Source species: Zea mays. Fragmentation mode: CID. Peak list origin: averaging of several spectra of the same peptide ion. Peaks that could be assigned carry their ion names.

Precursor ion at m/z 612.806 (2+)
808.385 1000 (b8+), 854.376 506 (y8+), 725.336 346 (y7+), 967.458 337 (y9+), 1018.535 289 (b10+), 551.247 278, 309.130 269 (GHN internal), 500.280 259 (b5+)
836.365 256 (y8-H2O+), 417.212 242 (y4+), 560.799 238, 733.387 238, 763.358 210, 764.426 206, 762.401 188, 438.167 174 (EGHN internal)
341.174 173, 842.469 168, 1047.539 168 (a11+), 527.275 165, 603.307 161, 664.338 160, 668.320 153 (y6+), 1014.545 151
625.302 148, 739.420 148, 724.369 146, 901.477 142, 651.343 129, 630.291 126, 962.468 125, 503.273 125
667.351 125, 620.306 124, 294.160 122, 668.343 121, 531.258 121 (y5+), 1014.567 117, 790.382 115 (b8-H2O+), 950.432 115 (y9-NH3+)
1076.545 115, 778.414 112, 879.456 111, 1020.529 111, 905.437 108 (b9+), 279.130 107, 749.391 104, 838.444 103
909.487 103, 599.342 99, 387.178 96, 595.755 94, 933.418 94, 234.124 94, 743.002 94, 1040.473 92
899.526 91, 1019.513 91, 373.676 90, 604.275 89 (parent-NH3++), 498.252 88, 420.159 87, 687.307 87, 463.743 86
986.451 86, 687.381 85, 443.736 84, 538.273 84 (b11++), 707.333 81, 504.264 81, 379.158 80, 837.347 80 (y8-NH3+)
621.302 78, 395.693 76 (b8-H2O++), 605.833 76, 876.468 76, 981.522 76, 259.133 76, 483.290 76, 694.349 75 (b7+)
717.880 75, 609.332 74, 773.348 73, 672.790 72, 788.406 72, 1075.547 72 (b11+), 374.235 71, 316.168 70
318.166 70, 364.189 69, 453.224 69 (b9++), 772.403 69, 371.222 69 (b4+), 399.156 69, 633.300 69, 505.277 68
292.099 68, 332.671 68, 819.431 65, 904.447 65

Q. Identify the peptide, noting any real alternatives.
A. GSLIEGHNPLGM
How sure: 99%

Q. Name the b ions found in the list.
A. b4, b5, b7, b8, b9, b10 and b11.

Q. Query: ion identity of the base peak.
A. m/z 808.385: b8+, the first 8 residues (GSLIEGHN), charge 1+.

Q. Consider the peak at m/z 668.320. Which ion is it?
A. m/z 668.320 is labelled y6+, which refers to the last 6 residues (HNPLGM), charge 1+.